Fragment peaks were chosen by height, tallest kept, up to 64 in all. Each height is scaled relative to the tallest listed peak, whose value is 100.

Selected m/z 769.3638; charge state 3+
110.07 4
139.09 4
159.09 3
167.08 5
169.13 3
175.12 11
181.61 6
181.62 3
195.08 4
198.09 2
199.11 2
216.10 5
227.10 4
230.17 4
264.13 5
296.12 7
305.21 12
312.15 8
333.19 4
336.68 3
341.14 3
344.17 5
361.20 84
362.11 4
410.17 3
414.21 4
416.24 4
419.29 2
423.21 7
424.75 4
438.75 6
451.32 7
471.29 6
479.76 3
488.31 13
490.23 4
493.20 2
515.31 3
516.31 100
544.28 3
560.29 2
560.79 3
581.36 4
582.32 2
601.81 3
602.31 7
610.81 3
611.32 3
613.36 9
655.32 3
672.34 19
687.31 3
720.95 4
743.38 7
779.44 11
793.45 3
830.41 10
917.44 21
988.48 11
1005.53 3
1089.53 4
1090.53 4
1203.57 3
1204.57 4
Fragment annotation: 175.12 y(1) +R | 361.20 y(2) +W | 672.34 y(5) +PVD | 336.68 y(5)++ | 743.38 y(6) +A | 830.41 y(7) +S | 917.44 y(8) +S | 988.48 y(9) +A | 1089.53 y(10) +T | 1203.57 y(11) +N | 516.31 b(2) +(tmtpro)-PN | 613.36 b(3) +P | 344.17 y(2)-NH3 | 655.32 y(5)-NH3 | 779.44 b(5)-H3PO4 | 1005.53 b(7)-H3PO4 | 488.31 a(2) | 198.09 NT-H2O internal | 199.11 PE-CO internal | 216.10 NT internal | 227.10 PE internal | 312.15 PVD internal | 341.14 PEN internal | 362.11 PPS(ph) internal | 159.09 immonium W | 305.21 whole tag | 1090.53 y(10) isotope | 1204.57 y(11) isotope
ID: (tmtpro)-PNPPS(ph)PENTASSAPVDWR - 99%
Modifications: a TMTpro tag on the N-terminus and phosphorylation on S5
Intensity explained: 72%
Source protein: Uncharacterized protein C6orf132 (C6orf132, Q5T0Z8)
Species: Homo sapiens
Measured neutral mass: 2305.070 Da

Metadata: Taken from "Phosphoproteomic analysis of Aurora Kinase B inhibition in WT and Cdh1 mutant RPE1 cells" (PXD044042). Taxonomy: Homo sapiens. Urea lysis, reduction/alkylation, LysC/trypsin digestion, TMT16 labelling, pooling, Fe-NTA phosphopeptide enrichment, StageTip desalting; hrMS2 on Orbitrap Eclipse (flow-through fractionated by basic reverse phase for RTS-SPS-MS3). Recorded for this sample: strain: RPE1; material: cells; tmt mix: wild type and Cdh1 mutant, barasertib and untreated. Proteins were proteolysed with trypsin. The fragmentation method was HCD, and the measurements were made on Orbitrap Eclipse.